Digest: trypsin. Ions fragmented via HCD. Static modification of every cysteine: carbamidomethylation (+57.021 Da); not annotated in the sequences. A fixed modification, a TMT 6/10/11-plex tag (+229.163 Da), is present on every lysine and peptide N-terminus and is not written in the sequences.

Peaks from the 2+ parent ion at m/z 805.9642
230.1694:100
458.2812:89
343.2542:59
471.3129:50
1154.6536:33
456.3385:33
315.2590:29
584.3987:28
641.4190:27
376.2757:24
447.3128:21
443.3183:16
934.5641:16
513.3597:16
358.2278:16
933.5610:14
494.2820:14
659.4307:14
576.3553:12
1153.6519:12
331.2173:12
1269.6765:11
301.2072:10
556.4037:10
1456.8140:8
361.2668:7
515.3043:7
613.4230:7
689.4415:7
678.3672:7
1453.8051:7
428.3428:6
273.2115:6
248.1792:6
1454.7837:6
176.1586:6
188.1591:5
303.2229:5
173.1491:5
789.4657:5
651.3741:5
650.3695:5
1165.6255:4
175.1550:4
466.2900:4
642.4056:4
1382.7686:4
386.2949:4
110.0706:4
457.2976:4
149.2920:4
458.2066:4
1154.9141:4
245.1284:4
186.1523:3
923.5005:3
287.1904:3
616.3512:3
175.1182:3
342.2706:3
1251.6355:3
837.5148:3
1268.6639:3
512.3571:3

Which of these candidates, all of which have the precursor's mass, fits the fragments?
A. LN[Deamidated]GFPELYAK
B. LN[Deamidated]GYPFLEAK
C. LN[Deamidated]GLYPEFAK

LN[Deamidated]GYPFLEAK, labeled B.

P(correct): 99%
What each peak is: whole tag (230.1694); a1 (315.2590); b1 (343.2542); y1 (376.2757); y2 (447.3128); b2 (458.2812); b3 (515.3043); y3 (576.3553); a4 (650.3695); b4 (678.3672); y4 (689.4415); y6 (933.5610); y6 isotope (934.5641); y8 (1153.6519); y9-NH3 (1251.6355); y9 (1268.6639)